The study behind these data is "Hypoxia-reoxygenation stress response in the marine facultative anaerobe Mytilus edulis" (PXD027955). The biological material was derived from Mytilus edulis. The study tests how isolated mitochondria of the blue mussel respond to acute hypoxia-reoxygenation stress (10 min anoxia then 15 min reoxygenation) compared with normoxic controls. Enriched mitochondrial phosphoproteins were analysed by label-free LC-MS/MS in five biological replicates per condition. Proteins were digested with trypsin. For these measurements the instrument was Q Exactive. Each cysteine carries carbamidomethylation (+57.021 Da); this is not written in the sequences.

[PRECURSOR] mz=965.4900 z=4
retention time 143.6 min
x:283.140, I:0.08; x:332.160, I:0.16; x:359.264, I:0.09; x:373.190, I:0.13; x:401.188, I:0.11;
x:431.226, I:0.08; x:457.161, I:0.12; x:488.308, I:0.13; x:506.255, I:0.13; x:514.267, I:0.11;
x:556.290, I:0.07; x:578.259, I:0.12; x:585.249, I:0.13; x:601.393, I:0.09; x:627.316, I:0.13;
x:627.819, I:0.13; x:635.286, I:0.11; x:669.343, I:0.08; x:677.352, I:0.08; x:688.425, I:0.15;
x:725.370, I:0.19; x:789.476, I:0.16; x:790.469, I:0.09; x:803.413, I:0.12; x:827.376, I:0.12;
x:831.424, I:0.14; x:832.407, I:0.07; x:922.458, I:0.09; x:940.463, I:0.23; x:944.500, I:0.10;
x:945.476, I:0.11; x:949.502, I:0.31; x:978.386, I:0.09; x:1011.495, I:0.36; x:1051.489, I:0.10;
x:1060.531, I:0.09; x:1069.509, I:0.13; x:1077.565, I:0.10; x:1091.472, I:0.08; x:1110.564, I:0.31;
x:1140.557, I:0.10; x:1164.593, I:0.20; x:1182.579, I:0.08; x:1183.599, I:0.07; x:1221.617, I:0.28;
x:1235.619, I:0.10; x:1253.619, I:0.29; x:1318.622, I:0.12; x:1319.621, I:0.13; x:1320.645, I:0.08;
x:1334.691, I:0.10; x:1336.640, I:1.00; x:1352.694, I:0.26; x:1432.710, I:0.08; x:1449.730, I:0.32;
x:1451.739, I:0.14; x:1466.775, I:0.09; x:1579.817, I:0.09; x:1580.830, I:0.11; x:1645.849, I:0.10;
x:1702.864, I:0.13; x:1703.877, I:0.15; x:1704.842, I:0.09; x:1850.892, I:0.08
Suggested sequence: ELPDEDKIELAVINPAYVM(ox)GPVIN(deam)GSQCTSLEIVK (probable, 95%)
Calculated mass: 3857.9319 Da
Matched intensity: 71%
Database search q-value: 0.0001
Protein match: NAD-dependent epimerase/dehydratase domain-containing protein (MEDL_32712, A0A8S3SEA7)
Identified fragments: y3 at 359.264, y4 at 488.308, y5 at 601.393, y6 at 688.425, y7 at 789.476, y8 at 949.502, y9 at 1077.565, y10 at 1164.593, y11 at 1221.617, y12 at 1336.640, y13 at 1449.730, y13++ at 725.370, y15 at 1645.849, y16 at 1702.864, y21++ at 1140.557, y29++ at 1580.830, b7 at 827.376, b8 at 940.463, b9 at 1069.509, b10 at 1182.579, b11 at 1253.619, b11++ at 627.316, b12 at 1352.694, b14 at 1579.817, y9-NH3 at 1060.531, y12-H2O at 1318.622, y12-NH3 at 1319.621, y13-NH3 at 1432.710, y27-NH3++ at 1451.739, b8-H2O at 922.458, b9-H2O at 1051.489, b11-H2O at 1235.619, b12-H2O at 1334.691, int(NPA) at 283.140, int(PAY) at 332.160, int(VM(ox)GP) at 401.188, int(PAYV) at 431.226, int(PDEDK) at 585.249, int(PAYVM(ox)G) at 635.286, b11++ 13C at 627.819, y16 13C at 1703.877